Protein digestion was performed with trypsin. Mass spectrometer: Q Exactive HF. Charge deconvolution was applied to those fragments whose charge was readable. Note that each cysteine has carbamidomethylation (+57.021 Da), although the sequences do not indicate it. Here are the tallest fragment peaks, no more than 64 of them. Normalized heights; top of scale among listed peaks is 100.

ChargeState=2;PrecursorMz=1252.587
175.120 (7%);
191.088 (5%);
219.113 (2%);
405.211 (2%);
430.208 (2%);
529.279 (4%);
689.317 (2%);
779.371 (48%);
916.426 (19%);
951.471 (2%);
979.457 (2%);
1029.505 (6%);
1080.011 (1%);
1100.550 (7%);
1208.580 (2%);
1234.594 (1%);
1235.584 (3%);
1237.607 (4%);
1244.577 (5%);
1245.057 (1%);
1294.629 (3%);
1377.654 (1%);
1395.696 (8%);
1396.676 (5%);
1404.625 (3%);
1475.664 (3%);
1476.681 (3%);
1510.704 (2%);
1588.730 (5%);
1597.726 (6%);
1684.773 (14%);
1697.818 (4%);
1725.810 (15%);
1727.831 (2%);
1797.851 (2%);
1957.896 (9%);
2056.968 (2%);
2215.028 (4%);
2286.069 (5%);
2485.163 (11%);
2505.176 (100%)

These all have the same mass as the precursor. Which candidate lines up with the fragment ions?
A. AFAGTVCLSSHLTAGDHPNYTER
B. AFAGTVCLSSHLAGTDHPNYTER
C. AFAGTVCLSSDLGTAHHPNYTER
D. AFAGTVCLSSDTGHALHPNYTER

Final answer: D, AFAGTVCLSSDTGHALHPNYTER.

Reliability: 99%
Peak identities: 175.120: y1, 219.113: b2, 405.211: y3, 430.208: b5-H2O, 529.279: b6-H2O, 689.317: b7-H2O, 779.371: y6, 916.426: y7, 979.457: y17++, 1029.505: y8, 1100.550: y9, 1237.607: y10, 1294.629: y11, 1377.654: y12-H2O, 1395.696: y12, 1404.625: b14, 1475.664: b15, 1510.704: y13, 1588.730: b16, 1597.726: y14, 1684.773: y15, 1697.818: a17, 1725.810: b17, 1797.851: y16, 1957.896: y17, 2056.968: y18, 2215.028: y20, 2286.069: y21